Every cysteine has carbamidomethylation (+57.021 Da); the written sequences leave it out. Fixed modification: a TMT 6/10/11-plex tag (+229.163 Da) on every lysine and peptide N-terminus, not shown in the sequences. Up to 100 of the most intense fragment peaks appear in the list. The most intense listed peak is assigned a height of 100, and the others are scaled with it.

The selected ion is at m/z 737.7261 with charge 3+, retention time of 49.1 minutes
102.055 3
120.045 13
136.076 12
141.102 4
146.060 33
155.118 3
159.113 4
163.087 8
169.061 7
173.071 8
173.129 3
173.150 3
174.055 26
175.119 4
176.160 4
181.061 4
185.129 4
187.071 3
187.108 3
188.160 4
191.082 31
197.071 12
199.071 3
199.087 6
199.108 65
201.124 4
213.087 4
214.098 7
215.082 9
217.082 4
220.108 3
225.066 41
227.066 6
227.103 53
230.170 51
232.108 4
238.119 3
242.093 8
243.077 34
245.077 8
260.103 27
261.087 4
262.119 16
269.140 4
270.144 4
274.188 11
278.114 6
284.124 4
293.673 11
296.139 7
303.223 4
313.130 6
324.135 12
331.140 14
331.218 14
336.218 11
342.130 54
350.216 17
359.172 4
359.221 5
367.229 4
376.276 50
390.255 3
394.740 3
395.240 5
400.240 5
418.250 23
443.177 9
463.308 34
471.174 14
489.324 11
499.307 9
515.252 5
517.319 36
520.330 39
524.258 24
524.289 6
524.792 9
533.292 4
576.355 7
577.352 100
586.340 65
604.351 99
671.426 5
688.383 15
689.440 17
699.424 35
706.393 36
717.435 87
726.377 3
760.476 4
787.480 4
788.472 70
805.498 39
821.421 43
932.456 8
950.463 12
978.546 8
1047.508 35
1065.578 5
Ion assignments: y1 +K = 376.28 | y2 +S = 463.31 | y3 +G = 520.33 | y4 +G = 577.35 | y5 +E = 706.39 | y6 +D = 821.42 | y7 +E = 950.46 | y8 +P = 1047.51 | y8++ = 524.26 | b1 +T = 331.22 | b2 +S = 418.25 | b3 +V = 517.32 | b4 +S = 604.35 | b5 +L = 717.44 | b6 +A = 788.47 | b7 +W(kyn) = 978.55 | b8 +S = 1065.58 | y5-H2O = 688.38 | y7-H2O = 932.46 | y8-H2O++ = 515.25 | b2-H2O = 400.24 | b3-H2O = 499.31 | b4-H2O = 586.34 | b5-H2O = 699.42 | a1 = 303.22 | a2 = 390.26 | a3 = 489.32 | a4 = 576.36 | a5 = 689.44 | a6 = 760.48 | SV-CO internal = 159.11 | EG-H2O internal = 169.06 | SL-CO internal = 173.13 | LA internal = 185.13 | EG internal = 187.07 | SV internal = 187.11 | PE-CO internal = 199.11 | SL internal = 201.12 | ED-CO internal = 217.08 | ED-H2O internal = 227.07 | PE internal = 227.10 | ED internal = 245.08 | W(kyn)S-H2O internal = 260.10 | AW(kyn) internal = 262.12 | W(kyn)S internal = 278.11 | PED internal = 342.13 | PEDE internal = 471.17 | imm. E = 102.06 | tag ion = 230.17
Putative IDs:
1. TSVSLAW(kyn)SVPEDEGGSK [90%]
Modifications: oxidation to kynurenine on W7; Molecular formula: C90[13C]8H157N21[15N]2O34; Monoisotopic mass: 2210.1472 Da; Precursor mass error: +4.2 ppm; Matched intensity: 71%; Protein: Titin (Ttn, A2ASS6); Position in protein: 31836-31852; Organism: Mus musculus

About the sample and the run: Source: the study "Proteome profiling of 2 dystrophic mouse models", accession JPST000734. The material is from Mus musculus. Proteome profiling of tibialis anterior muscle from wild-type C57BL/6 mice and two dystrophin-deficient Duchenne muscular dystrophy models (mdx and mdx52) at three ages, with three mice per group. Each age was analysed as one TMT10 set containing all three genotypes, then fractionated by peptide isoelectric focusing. The sample: strain: C57BL/6 background; material: tibialis anterior muscle; health: mixed: healthy and Duchenne muscular dystrophy models; time: 16 weeks of age; multiplexed genotypes: wild type, mdx, mdx52 (3 mice each); fraction: IEF fraction 31. enzyme=trypsin. Note that the data were acquired on Q Exactive with HCD fragmentation.